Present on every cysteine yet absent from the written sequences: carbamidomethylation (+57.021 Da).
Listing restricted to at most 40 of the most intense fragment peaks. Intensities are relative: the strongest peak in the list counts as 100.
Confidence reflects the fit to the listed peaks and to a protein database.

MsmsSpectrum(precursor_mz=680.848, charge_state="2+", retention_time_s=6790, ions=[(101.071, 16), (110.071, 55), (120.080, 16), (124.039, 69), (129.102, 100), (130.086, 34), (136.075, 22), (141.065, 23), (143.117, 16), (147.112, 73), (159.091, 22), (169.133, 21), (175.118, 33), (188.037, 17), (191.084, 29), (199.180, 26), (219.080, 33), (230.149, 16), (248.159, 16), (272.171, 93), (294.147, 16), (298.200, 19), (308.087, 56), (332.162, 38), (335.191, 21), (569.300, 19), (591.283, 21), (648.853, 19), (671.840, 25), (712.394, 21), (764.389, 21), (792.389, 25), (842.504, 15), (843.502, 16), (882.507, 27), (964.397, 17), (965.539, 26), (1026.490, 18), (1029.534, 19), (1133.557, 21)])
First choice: M(ox)AIM(ox)GIHSEVLK
Conf.: strong, 90%
Not ruled out: none found
Modifications: oxidation on M1 and oxidation on M4
Molecular formula: C58H101N15O18S2
Theoretical neutral mass: 1359.6890 Da
Taxon: Danio rerio
Order not shown by the fragments: M1-A2, G5-I6, H7-L11
Fragment ions: 110.07 = imm. H, 129.10 = y1-H2O, 130.09 = y1-NH3, 147.11 = y1, 191.08 = a2, 219.08 = b2, 332.16 = b3, 648.85 = precursor-CH4SO^2+, 671.84 = precursor-H2O^2+, 712.39 = y6, 882.51 = y8, 965.54 = y9-CH4SO, 1029.53 = y9

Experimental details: Organism(s): Danio rerio. Sample details: material: whole brain homogenate. Protease: trypsin. Tandem mass spectra were obtained on Q Exactive.